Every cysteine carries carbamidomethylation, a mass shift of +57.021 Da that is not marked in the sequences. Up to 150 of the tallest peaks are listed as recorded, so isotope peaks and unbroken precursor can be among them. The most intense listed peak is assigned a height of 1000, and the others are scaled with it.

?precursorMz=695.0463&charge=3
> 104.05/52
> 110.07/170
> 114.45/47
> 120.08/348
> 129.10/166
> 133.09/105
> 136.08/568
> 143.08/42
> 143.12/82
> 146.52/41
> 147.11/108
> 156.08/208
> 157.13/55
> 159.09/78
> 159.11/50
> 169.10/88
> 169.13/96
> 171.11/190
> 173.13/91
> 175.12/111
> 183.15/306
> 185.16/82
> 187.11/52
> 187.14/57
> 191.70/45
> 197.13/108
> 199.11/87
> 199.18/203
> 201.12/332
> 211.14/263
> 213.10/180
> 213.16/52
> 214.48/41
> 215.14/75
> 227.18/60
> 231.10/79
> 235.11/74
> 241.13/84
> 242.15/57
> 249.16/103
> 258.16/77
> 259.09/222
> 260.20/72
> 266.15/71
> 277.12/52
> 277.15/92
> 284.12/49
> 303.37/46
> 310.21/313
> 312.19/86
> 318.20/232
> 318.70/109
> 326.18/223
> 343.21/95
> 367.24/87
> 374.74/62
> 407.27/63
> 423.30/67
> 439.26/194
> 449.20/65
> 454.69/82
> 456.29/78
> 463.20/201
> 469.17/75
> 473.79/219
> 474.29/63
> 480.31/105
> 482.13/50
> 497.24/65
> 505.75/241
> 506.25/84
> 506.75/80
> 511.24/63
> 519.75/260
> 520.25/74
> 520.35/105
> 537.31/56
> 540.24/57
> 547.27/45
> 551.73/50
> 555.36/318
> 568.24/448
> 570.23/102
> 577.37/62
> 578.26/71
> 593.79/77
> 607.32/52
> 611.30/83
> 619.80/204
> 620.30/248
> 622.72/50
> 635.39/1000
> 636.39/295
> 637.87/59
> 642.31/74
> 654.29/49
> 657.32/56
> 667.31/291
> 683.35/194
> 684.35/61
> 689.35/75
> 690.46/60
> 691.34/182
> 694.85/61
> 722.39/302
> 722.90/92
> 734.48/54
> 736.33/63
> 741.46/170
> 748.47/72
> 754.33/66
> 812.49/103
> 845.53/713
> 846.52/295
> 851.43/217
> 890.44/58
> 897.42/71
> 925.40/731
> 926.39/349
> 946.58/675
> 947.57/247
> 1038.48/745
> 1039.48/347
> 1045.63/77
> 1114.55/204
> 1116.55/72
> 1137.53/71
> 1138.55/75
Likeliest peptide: SDEHVVSGNLVTPLPVILGH
Est. probability: 99%
Molecular formula: C93H151N25O29
Theoretical neutral mass: 2082.1110 Da
Error: +2.9 ppm
Bond coverage: 14 of 19
Species: Homo sapiens
Residues the ladder does not order: S1-H4, G8-N9, P15-V16
Assigned peaks:
635.39	y6+
1038.48	b10+
925.40	b9+
845.53	y8+
946.58	y9+
568.24	b5+
926.39	b9+ iso1
1039.48	b10+ iso1
201.12	internal VT
310.21	internal LPV
183.15	internal PL-CO
636.39	y6+ iso1
667.31	b6+
211.14	internal PL
519.75	b10++
620.30	b12++ iso1
318.20	y6++
326.18	y3+
473.79	y9++
156.08	y1+
619.80	b12++
199.18	internal IL-CO
463.20	b9++
439.26	y4+
171.11	internal LG
213.10	y2+
110.07	imm. H
318.70	y6++ iso1
197.13	internal PV
520.35	internal PLPVI
480.31	internal PVILG
169.13	internal PV-CO
173.13	internal VT-CO
169.10	internal VS-H2O
199.11	internal TP
312.19	internal TPL
611.30	b12-NH3++
454.69	b9-NH3++
143.12	internal LG-CO
185.16	internal LV-CO
1045.63	y10+
469.17	b4+
520.25	b10++ iso1
748.47	y7+
754.33	b7+
407.27	internal PLPV
511.24	b10-NH3++
474.29	y9++ iso1
736.33	b7-H2O+
374.74	y7++
227.18	internal IL
540.24	a5+
213.16	internal LV
187.11	internal VS
159.11	internal VS-CO
Apparently also in the isolation window: EEVPEGMEEAAVASVVLPAR, 3+, precursor 695.02. Ions: y1+ 175.12, b2+ 259.09, y3+ 343.21, y4+ 456.29, y5+ 555.36, y7+ 741.46

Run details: The sample derives from Homo sapiens. Fragmentation | HCD.